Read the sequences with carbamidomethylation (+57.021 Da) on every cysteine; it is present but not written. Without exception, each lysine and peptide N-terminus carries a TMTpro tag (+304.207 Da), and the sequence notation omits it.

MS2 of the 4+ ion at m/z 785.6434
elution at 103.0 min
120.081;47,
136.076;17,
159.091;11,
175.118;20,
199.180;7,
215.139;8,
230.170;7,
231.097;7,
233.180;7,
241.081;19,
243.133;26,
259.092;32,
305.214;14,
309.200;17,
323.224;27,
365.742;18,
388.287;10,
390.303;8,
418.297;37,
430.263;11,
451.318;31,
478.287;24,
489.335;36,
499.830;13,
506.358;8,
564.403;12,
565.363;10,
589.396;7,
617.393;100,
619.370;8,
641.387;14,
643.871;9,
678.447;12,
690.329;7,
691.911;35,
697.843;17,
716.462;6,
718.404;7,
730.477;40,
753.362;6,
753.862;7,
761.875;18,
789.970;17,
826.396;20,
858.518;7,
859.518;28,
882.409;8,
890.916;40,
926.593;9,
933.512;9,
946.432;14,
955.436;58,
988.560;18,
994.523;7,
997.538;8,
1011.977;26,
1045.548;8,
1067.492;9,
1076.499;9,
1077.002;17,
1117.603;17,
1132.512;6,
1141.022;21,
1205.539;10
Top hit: IAQLEEELEEEQSNMELLNDRFR (prob. 0.99)
PTMs: only the fixed ones
Elemental formula: C127[13C]7H216N34[15N]2O48S
Precursor mass error: -0.6 ppm
Backbone bonds with an ion: 14 of 22
Source protein: Myosin-10 (MYH10, P35580)
Annotated peaks:
mz,ion
120.081,imm. F
175.118,y1
215.139,internal-LE-CO
231.097,internal-EE-CO
241.081,internal-EE-H2O
243.133,internal-LE
259.092,internal-EE
305.214,tag ion
390.303,a1
418.297,b1
478.287,y3
489.335,b2
589.396,a3
617.393,b3
690.329,y5-NH3
697.843,y11++
730.477,b4
753.362,y12-NH3++
753.862,y12-NH3++ isotope
761.875,y12++
826.396,y13++
859.518,b5
882.409,y14-NH3++
890.916,y14++
946.432,y15-H2O++
955.436,y15++
988.560,b6
1011.977,y16++
1045.548,y8-NH3
1067.492,y17-H2O++
1076.499,y17++
1077.002,y17++ isotope
1117.603,b7
1132.512,y18-NH3++
1141.022,y18++
1205.539,y19++

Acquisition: This sample is of Homo sapiens origin. The proteins underwent trypsin digestion. Data were collected with HCD fragmentation on Orbitrap Exploris 480.